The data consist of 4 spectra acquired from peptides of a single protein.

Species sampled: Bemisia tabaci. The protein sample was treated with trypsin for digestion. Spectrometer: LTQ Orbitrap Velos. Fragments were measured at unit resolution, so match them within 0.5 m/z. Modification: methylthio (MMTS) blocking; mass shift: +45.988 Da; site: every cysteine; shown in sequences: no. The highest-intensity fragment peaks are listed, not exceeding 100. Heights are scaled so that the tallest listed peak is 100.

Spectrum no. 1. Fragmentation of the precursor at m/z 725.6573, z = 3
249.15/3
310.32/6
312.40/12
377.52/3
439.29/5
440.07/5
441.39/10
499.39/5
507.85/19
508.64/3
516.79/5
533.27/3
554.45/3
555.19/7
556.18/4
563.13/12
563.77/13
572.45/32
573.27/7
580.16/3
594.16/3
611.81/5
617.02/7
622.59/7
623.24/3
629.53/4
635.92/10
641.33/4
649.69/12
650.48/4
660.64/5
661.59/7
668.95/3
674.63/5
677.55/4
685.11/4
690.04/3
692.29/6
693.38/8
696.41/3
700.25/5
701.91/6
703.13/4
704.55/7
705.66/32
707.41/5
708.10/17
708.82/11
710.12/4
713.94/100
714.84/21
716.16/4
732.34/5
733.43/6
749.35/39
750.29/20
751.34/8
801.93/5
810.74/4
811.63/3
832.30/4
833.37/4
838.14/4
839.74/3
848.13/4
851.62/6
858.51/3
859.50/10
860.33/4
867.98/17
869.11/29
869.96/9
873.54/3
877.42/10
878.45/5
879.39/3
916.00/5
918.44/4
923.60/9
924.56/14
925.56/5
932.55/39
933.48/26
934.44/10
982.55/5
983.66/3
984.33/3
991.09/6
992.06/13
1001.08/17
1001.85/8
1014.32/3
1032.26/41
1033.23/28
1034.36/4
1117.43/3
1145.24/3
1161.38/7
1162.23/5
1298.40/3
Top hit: GHDEHRGQDEHKGHNEHR (very high, 99%)
Peak assignments:
312.40  y2
441.39  y3
507.85  y8++ or b9-H2O++
555.19  y4
556.18  y4 M+1
572.45  y9++
649.69  b11++
692.29  y5
713.94  b12++
749.35  y6
750.29  y6 M+1
867.98  b15++
869.11  y14++
877.42  y7
878.45  y7 M+1
923.60  b16-H2O++
932.55  b16++
991.09  y16++
992.06  b17-H2O++
1001.08  b17++
1032.26  b9
1033.23  b9 M+1
1161.38  b10
1162.23  b10 M+1
1298.40  b11

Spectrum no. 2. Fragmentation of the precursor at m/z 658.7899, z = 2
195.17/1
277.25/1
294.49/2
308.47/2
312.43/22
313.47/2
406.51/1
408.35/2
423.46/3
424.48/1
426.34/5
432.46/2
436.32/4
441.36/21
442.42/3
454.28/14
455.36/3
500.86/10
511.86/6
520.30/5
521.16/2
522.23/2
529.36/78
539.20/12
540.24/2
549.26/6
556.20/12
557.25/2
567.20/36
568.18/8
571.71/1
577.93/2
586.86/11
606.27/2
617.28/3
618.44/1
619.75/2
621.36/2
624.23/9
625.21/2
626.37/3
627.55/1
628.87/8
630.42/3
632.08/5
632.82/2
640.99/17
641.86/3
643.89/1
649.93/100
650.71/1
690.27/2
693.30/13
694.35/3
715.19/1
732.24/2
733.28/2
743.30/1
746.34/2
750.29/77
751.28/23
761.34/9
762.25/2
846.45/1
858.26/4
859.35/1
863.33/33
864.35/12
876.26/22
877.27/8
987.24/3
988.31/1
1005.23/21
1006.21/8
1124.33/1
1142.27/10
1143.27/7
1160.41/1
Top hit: GSDGHIGHDEHR (very high, 99%)
Peak assignments:
441.36  y3
442.42  y3 M+1
454.28  b5
455.36  b5 M+1
500.86  y8++
529.36  y9++
539.20  y4-NH3 or a6
549.26  b6-H2O
556.20  y4
557.25  y4 M+1
567.20  b6
568.18  b6 M+1
586.86  y10++
606.27  b7-H2O
624.23  b7
625.21  b7 M+1
630.42  y11++
649.93  precursor-H2O++
693.30  y5
694.35  y5 M+1
750.29  y6
751.28  y6 M+1
761.34  b8
762.25  b8 M+1
858.26  b9-H2O
859.35  b9-H2O M+1
863.33  y7
864.35  y7 M+1
876.26  b9
877.27  b9 M+1
1005.23  b10
1006.21  b10 M+1
1142.27  b11
1143.27  b11 M+1

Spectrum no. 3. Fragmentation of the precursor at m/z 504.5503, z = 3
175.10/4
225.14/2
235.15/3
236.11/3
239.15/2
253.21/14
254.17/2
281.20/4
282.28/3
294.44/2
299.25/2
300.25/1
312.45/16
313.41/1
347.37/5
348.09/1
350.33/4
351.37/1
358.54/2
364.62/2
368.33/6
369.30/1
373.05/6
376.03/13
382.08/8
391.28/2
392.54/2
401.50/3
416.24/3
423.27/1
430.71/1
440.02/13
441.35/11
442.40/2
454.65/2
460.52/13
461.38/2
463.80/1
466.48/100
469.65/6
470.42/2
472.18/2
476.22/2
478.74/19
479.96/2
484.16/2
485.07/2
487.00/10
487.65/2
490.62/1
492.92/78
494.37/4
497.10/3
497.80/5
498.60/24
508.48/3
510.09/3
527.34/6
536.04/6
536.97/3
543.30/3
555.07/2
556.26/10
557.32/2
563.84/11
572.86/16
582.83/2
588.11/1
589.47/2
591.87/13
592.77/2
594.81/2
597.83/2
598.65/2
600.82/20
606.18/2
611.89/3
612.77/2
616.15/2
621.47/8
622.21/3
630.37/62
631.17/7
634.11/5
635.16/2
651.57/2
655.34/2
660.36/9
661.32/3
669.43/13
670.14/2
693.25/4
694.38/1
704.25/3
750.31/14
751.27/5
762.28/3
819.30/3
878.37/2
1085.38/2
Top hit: DHDEHKGHDEHR (very high, 99%)
Peak assignments:
175.10  y1
235.15  b2-H2O
253.21  b2
312.45  y2
368.33  b3
369.30  b3 M+1
376.03  y6++
440.02  y7++
441.35  y3
442.40  y3 M+1
460.52  y11-H2O+++
466.48  y11+++
478.74  b8++
498.60  precursor-H2O+++
508.48  y8++
556.26  y4
557.32  y4 M+1
563.84  y9-H2O++
572.86  y9++
591.87  b10-H2O++
600.82  b10++
630.37  y10++
660.36  b11-H2O++
669.43  b11++
750.31  y6
751.27  y6 M+1
762.28  b6
819.30  b7

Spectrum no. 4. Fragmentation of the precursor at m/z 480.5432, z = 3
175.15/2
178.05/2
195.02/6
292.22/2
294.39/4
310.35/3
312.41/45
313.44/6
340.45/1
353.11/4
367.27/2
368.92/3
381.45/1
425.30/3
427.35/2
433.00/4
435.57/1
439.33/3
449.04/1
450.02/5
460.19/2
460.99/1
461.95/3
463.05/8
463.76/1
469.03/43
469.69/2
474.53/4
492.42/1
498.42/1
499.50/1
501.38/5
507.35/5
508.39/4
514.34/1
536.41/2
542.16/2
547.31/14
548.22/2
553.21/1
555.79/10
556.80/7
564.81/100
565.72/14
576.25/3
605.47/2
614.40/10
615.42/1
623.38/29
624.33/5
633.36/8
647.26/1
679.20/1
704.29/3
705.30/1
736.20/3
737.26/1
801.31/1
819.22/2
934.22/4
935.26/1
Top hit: GHDEHKGHDDHR (very high, 99%)
Peak assignments:
175.15  y1
195.02  b2
310.35  b3
312.41  y2
368.92  y6++
427.35  y3
433.00  y7++
439.33  b4
450.02  b8++
501.38  y8++
507.35  b9++
542.16  y4
555.79  b10-H2O++
564.81  b10++
576.25  b5
614.40  y10-H2O++
623.38  y10++
633.36  b11++
704.29  b6
705.30  b6 M+1
736.20  y6
737.26  y6 M+1

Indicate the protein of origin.
Uncharacterized protein (BEMITA_LOCUS13451, A0A9P0AID0).

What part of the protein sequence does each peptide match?
GHDEHKGHDDHR (28-39), GSDGHIGHDEHR (76-87), DHDEHKGHDEHR (94-105), GHDEHRGQDEHKGHNEHR (148-165).

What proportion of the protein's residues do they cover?
Of 182 residues, they cover 54 (30%).